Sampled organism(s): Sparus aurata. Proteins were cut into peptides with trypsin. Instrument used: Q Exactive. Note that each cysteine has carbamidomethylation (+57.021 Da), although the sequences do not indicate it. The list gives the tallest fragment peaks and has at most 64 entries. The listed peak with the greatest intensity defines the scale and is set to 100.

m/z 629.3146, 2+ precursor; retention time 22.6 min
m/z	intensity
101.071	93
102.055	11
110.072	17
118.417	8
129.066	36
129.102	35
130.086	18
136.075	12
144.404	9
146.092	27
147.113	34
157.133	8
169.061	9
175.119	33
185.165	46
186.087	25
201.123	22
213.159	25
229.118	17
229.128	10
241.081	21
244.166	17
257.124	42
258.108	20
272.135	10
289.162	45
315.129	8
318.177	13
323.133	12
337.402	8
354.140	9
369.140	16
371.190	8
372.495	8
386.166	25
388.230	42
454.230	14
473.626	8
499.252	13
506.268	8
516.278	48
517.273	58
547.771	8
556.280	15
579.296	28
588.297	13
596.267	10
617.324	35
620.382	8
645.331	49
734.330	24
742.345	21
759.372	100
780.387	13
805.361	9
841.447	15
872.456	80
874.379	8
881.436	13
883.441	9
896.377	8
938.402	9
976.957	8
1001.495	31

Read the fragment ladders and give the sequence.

Precursor neutral mass is 1256.615 Da (m/z 629.3146, charge state 2+).

y series, C-terminal residue first, counted from water plus a proton (19.018):
y1 175.119: +156.101 = R
y2 289.162: +114.043 = N
y3 388.230: +99.068 = V
y4 517.273: +129.043 = E
y5 645.331: +128.058 = Q
y6 759.372: +114.041 = N
y7 872.456: +113.084 = L/I
y8 1001.495: +129.039 = E
Beyond the last y ion, up to the whole peptide (MH+): 256.13 = maybe Q + Q

b fragments, read from the N-terminus, starting with one proton (1.007):
b? 129.066: +128.059 = a gap that fits Q, or A + G (order open)
b? 257.124: +128.058 = Q
b? 386.166: +129.042 = E
b? 499.252: +113.086 = L/I

So far the sequence reads <128.059>QELNQEVNR, with masses in place of the unread parts. L stands for leucine or isoleucine, which have the same mass.

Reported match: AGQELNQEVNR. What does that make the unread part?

- AG: calculated 128.059, observed 128.059
Whole peptide: calculated 1256.611 Da, measured 1256.615.

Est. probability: 0.99
Peak identities: y6 759.372 | a2 101.071 | y7 872.456 | y4 517.273 | y5 645.331 | y2 289.162 | b3 257.124 | y3 388.230 | b2 129.066 | y1 175.119 | y8 1001.495 | b4 386.166 | int(GQ) 186.087 | int(EV-CO) 201.123 | y6-NH3 742.345 | int(QE) 258.108 | int(EV) 229.118 | b4-NH3 369.140 | y9-H2O^2+ 556.280 | b5 499.252 | immonium E 102.055 | a3 229.128 | y2-NH3 272.135 | b6-NH3 596.267 | int(GQE) 315.129 | y6-H2O^2+ 371.190